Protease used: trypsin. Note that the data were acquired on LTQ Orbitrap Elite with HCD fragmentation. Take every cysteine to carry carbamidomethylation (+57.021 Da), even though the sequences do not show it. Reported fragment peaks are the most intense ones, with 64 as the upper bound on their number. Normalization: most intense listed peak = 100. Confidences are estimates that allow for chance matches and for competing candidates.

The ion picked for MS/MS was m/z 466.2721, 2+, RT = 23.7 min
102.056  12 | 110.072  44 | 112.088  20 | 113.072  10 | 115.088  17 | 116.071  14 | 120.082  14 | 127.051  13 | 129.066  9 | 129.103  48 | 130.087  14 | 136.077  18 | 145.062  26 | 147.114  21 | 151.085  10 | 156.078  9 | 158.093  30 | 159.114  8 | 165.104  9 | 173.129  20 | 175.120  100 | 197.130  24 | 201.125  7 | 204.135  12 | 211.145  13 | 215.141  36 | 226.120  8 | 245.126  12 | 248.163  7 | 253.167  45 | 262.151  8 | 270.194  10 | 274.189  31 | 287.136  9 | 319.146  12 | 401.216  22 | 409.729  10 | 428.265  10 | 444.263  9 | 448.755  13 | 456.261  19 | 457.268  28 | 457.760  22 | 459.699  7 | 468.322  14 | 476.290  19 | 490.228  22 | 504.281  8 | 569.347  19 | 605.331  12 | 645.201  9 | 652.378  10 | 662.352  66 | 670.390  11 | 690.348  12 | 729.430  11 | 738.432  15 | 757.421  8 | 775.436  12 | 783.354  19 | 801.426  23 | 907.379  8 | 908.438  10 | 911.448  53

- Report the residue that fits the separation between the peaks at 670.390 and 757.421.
  The match is serine (S): gap 87.031, residue mass 87.032.

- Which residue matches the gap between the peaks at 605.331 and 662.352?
  That is a gap of 57.021, so it matches glycine (G) (residue mass 57.021).

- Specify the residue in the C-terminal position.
  Arginine [R].

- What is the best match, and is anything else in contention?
  LRGELTSR
P(correct): 99%

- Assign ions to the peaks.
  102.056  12 imm(E) | 110.072  44 n/a | 112.088  20 imm(R-NH3) | 113.072  10 n/a | 115.088  17 n/a | 116.071  14 n/a | 120.082  14 n/a | 127.051  13 n/a | 129.066  9 n/a | 129.103  48 n/a | 130.087  14 n/a | 136.077  18 n/a | 145.062  26 n/a | 147.114  21 n/a | 151.085  10 n/a | 156.078  9 n/a | 158.093  30 y1-NH3 | 159.114  8 n/a | 165.104  9 n/a | 173.129  20 n/a | 175.120  100 y1 | 197.130  24 n/a | 201.125  7 n/a | 204.135  12 n/a | 211.145  13 n/a | 215.141  36 n/a | 226.120  8 n/a | 245.126  12 y2-NH3 | 248.163  7 n/a | 253.167  45 b2-NH3 | 262.151  8 y2 | 270.194  10 b2 | 274.189  31 n/a | 287.136  9 n/a | 319.146  12 n/a | 401.216  22 y7-NH3++ | 409.729  10 y7++ | 428.265  10 a4 | 444.263  9 n/a | 448.755  13 n/a | 456.261  19 b4 | 457.268  28 precursor-H2O++ | 457.760  22 precursor-NH3++ | 459.699  7 n/a | 468.322  14 n/a | 476.290  19 y4 | 490.228  22 n/a | 504.281  8 n/a | 569.347  19 b5 | 605.331  12 y5 | 645.201  9 n/a | 652.378  10 b6-H2O | 662.352  66 y6 | 670.390  11 b6 | 690.348  12 n/a | 729.430  11 a7 | 738.432  15 n/a | 757.421  8 b7 | 775.436  12 n/a | 783.354  19 n/a | 801.426  23 y7-NH3 | 907.379  8 n/a | 908.438  10 n/a | 911.448  53 n/a

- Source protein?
  Mtf2-like C-terminal domain-containing protein (CAALFM_C108630WA, A0A1D8PEF5), residues 186 to 193.

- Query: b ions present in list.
  b2, b4, b5, b6 and b7.

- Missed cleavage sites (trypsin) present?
  1 found, after R2.

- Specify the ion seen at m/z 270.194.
  That's b2 at m/z 270.194, in other words the first 2 residues (LR), charge 1+.